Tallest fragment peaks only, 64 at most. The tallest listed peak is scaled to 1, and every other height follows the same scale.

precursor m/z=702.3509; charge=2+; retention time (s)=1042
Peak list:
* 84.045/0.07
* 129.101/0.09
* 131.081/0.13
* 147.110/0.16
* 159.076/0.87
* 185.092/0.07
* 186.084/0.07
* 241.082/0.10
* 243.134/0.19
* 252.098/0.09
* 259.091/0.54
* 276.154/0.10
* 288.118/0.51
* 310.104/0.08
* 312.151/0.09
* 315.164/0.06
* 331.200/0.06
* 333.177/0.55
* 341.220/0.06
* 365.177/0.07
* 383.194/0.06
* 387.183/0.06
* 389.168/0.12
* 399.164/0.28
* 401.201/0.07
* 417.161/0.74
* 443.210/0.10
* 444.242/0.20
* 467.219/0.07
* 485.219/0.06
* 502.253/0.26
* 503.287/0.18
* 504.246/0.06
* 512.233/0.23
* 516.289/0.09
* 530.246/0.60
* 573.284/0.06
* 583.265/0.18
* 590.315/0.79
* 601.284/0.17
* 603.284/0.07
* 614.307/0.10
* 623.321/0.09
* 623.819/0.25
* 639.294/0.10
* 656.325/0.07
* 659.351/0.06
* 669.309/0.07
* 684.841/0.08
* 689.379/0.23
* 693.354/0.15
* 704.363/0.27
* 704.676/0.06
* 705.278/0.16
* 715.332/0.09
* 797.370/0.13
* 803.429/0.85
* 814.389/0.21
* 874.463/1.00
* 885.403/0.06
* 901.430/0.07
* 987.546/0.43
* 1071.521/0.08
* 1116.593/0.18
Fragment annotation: 874.463 [y9], 159.076 [b2], 803.429 [y8], 590.315 [y6], 417.161 [b4], 530.246 [b5], 333.177 [y3], 259.091 [internal EE], 288.118 [b3], 987.546 [y10], 502.253 [a5], 689.379 [y7], 512.233 [b5-H2O], 814.389 [b8], 243.134 [internal EL], 1116.593 [y11], 503.287 [y5], 583.265 [b6-H2O], 601.284 [b6], 693.354 [precursor-H2O²⁺], 131.081 [a2], 797.370 [b8-NH3], 389.168 [a4], 276.154 [y2], 614.307 [y12-H2O²⁺], 241.082 [internal EE-H2O], 715.332 [b7], 129.101 [y1-H2O], 623.321 [y12²⁺], 1071.521 [b11], 84.045 [E-H2O immonium], 901.430 [b9], 573.284 [y6-NH3], 315.164 [y3-H2O]
Best match: SAEELANVSGIGEK [firm, 99%]
Calculated mass: 1402.6940 Da
Error: -4.8 ppm
Matched intensity: 77%
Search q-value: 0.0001
Measured neutral mass: 1402.687 Da
Order not fixed by the main ion series: S1-A2, G10-I11, E13-K14

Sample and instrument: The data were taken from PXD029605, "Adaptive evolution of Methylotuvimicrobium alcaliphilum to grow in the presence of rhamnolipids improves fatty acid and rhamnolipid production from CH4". The specimen is from Methylotuvimicrobium alcaliphilum 20Z. Proteins were digested with trypsin. Data were collected on 6550 iFunnel Q-TOF LC/MS.